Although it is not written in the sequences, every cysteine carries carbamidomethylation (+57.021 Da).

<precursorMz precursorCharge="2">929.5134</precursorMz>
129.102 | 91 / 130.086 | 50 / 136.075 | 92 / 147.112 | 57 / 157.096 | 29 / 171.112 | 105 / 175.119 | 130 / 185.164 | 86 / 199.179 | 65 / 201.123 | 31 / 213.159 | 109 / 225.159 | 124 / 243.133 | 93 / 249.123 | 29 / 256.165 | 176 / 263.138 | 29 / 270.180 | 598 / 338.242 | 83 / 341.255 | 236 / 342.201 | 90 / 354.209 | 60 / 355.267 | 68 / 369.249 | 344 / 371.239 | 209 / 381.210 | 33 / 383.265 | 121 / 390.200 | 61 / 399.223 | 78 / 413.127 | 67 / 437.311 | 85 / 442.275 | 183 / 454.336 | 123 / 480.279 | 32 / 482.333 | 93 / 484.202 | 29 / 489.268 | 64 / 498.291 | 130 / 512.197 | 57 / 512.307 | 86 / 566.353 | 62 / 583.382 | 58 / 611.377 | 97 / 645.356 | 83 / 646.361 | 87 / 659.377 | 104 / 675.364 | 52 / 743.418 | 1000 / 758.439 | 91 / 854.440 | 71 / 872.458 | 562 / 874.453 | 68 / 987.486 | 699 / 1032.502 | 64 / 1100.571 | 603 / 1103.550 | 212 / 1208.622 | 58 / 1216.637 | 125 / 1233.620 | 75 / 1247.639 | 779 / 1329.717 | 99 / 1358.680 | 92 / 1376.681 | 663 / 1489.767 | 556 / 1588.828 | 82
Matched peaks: y1 +R (175.119), y3 +PV (371.239), y4 +A (442.275), y6 +GF (646.361), y7 +P (743.418), y8 +E (872.458), y9 +D (987.486), y10 +I (1100.571), y11 +F (1247.639), y12 +E (1376.681), y13 +L (1489.767), y14 +V (1588.828), b2 +LG (171.112), b3 +V (270.180), b4 +V (369.249), b5 +L (482.333), b6 +E (611.377), b7 +F (758.439), y3-NH3 (354.209), y12-H2O (1358.680), a4 (341.255), a5 (454.336), a6 (583.382), int. GV-CO (129.102), int. GV (157.096), int. VL-CO (185.164), int. VL (213.159), int. LE (243.133), int. GVV (256.165), int. VLE (342.201), int. LEF (390.200), int. VLEF (489.268)
Suggested sequence: LGVVLEFIDEPGFAPVR
Est. probability: 99%
PTMs: none
Chemical formula: C88H136N20O24
Monoisotopic mass: 1857.0036 Da
Precursor mass error: +4.6 ppm
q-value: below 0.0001
Protein: Uncharacterized protein (100115831, A0A7M7H1W5)
Neutral mass: 1857.012 Da

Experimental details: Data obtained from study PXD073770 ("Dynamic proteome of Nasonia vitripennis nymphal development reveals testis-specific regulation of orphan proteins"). The sample is from Nasonia vitripennis. Protein cleavage by trypsin. The experiment used Q Exactive HF as its mass spectrometer.